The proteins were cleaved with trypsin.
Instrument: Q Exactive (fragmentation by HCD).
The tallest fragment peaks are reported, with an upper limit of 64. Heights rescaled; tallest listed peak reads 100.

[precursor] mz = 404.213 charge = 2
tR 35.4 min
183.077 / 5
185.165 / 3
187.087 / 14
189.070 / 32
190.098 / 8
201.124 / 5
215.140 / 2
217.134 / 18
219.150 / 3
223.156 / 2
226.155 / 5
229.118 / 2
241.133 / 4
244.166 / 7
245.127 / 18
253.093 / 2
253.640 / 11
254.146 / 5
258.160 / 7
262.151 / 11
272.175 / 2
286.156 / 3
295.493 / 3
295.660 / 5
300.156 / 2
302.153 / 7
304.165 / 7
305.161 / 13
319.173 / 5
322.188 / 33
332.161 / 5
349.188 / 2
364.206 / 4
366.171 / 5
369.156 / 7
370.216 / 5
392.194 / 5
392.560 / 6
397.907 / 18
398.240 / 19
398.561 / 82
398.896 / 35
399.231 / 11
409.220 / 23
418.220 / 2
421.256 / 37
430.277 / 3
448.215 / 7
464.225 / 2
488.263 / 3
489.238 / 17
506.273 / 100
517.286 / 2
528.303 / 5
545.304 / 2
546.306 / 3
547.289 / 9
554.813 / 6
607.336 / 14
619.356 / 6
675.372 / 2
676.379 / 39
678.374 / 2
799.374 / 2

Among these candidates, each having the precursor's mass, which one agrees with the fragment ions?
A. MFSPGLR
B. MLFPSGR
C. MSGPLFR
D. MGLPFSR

Candidate D.

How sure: secure, 98%
Peak identities:
506.27: y4
676.38: y6
189.07: b2
409.22: y3
245.13: y2-NH3
253.64: y4++
262.15: y2
302.15: b3
619.36: y5
332.16: int(PFS)
392.19: y3-NH3
488.26: y4-H2O